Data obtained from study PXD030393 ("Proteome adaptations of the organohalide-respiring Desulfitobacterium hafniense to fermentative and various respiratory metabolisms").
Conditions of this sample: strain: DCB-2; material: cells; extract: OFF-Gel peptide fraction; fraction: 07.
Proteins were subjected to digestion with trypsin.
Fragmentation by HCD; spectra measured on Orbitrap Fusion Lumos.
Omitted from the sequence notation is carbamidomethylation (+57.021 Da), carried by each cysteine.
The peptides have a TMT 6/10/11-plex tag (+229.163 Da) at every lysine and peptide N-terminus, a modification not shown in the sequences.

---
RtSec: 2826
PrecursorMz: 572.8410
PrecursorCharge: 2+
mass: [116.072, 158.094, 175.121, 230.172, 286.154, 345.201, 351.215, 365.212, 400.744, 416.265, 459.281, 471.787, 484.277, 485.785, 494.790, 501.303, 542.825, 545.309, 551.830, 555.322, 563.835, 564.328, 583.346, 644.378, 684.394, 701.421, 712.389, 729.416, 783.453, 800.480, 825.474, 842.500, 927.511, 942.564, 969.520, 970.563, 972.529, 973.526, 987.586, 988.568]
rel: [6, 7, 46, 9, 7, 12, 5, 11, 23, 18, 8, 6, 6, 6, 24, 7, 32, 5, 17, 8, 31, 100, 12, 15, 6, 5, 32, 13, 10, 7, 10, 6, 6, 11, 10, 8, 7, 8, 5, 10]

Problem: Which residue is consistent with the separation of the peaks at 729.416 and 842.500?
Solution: Gap: 113.084 | Match: leucine or isoleucine (L/I) | Residue mass: 113.084

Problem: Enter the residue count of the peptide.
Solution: 7 residues in total.

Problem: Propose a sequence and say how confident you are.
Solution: DRVEIQR, probability 0.99

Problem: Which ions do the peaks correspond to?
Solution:
m/z 175.121: y1
m/z 416.265: y3
m/z 545.309: y4
m/z 644.378: y5
m/z 800.480: y6
m/z 400.744: y6++
m/z 345.201: b1
m/z 501.303: b2
m/z 729.416: b4
m/z 365.212: b4++
m/z 842.500: b5
m/z 970.563: b6
m/z 485.785: b6++
m/z 158.094: y1-NH3
m/z 286.154: y2-NH3
m/z 783.453: y6-NH3
m/z 484.277: b2-NH3
m/z 583.346: b3-NH3
m/z 712.389: b4-NH3
m/z 825.474: b5-NH3
m/z 701.421: a4
m/z 942.564: a6
m/z 563.835: p-H2O++
m/z 564.328: p-NH3++
m/z 230.172: cleaved tag

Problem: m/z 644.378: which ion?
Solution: m/z 644.378 is assigned as y5, that is, the last 5 residues (VEIQR), charge 1+.

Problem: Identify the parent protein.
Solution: DNA gyrase subunit B (gyrB, B8FXX0), residues 572 to 578.

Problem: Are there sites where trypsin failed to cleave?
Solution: Yes, 1: after R2.